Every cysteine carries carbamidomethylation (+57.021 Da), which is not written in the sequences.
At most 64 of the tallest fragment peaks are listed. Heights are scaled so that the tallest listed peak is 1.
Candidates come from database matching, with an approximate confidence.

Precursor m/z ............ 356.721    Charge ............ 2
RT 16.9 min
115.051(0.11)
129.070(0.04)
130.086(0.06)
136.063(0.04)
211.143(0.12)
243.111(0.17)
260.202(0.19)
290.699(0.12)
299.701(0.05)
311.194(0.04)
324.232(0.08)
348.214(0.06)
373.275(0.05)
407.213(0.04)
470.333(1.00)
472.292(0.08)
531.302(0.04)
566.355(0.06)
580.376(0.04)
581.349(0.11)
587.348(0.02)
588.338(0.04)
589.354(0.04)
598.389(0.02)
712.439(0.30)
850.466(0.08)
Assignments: 373.28 = y3+ +LLK, 470.33 = y4+ +P, 598.39 = y5+ +Q, 299.70 = y5++, 115.05 = b2+ +GG, 243.11 = b3+ +Q, 130.09 = y1-NH3+, 348.21 = p-NH3++, 712.44 = p+, 211.14 = internal PL
Possible peptides:
1) GGQPLLK (highly likely)
PTMs: none | Elemental formula: C32H57N9O9 | Bond coverage: 3 of 6 | Protein: Neprilysin (Mme, Q61391) | Protein's organism: Mus musculus

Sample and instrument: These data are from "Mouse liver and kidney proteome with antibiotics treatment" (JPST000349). Origin (species): Mus musculus. Liver and kidney membrane fractions (crude and plasma membrane), digested and analysed on a TripleTOF 5600 in information-dependent acquisition mode. Recorded for this sample: material: kidney. Protease: trypsin. For these measurements the instrument was TripleTOF 5600.